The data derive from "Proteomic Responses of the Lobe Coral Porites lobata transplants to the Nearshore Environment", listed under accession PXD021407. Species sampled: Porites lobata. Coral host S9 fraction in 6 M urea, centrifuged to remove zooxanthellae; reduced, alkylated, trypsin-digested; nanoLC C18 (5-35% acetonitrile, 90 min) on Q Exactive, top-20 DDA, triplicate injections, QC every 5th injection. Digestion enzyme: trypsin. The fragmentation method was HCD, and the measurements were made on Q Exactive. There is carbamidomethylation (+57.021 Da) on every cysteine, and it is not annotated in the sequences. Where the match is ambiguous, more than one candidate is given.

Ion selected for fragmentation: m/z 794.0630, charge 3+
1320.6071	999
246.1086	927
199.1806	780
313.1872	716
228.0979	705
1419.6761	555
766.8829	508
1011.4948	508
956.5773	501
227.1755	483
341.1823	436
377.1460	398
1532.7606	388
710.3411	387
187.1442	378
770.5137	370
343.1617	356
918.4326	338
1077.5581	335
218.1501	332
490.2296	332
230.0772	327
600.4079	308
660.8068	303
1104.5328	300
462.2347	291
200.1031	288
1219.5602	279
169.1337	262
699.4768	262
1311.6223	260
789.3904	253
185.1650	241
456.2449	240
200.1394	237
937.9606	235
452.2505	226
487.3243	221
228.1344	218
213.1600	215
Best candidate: SGTIFDNILVTDSVEHAESFAK (0.99)
Matched intensity: 73%
Bond coverage: 12 of 21
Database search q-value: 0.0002
Source protein: Calreticulin (PLOB_00030976, A0ABN8MUR4)
Order taken from the database: S1-T3, D6-I8, S13-V14, H16-E18, S19-F20, A21-K22
Marked peaks: 218.15 -> y2+, 452.25 -> y4+, 789.39 -> y7+, 918.43 -> y8+, 1104.53 -> y10+, 1219.56 -> y11+, 1320.61 -> y12+, 660.81 -> y12++, 1419.68 -> y13+, 710.34 -> y13++, 1532.76 -> y14+, 766.88 -> y14++, 937.96 -> y17++, 1011.49 -> y18++, 246.11 -> b3+, 200.14 -> y2-H2O+, 228.10 -> b3-H2O+, 341.18 -> b4-H2O+, 185.17 -> int LV-CO, 199.18 -> int IL-CO, 213.16 -> int LV, 227.18 -> int IL, 228.13 -> int NI, 230.08 -> int DN, 343.16 -> int DNI, 377.15 -> int FDN, 456.24 -> int DNIL, 490.23 -> int IFDN